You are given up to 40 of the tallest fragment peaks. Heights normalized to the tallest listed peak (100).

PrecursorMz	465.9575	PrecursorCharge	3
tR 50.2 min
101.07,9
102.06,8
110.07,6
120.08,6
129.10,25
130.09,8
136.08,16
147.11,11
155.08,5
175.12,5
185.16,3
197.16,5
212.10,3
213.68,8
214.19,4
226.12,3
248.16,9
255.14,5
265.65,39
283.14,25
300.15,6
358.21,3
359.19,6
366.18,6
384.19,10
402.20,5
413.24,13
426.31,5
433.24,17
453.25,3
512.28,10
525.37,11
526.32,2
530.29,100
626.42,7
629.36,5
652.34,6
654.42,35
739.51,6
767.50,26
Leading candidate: KIIAVELVPGQTK, probability 0.99
Chemical formula: C64H114N16O18 | Cleavages seen: 8 of 12 | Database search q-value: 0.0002 | Species: Dreissena polymorpha | Observed mass: 1394.851 Da | Order not fixed by the main ion series: K1-A4, G10-Q11
What each peak is: imm Q 101.07; imm E 102.06; y1-H2O 129.10; y1-NH3 130.09; y1 147.11; int(PG) 155.08; a2 214.19; y2 248.16; y5²⁺ 265.65; int(PGQ) 283.14; int(AVE) 300.15; y3-H2O 358.21; y3-NH3 359.19; int(PGQT) 384.19; int(IAVE) 413.24; b4 426.31; y4 433.24; y5-H2O 512.28; b5 525.37; y5 530.29; a6 626.42; y6 629.36; b6 654.42; a7 739.51; b7 767.50

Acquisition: The material is from Dreissena polymorpha. Digestion: trypsin. Run on Q Exactive HF.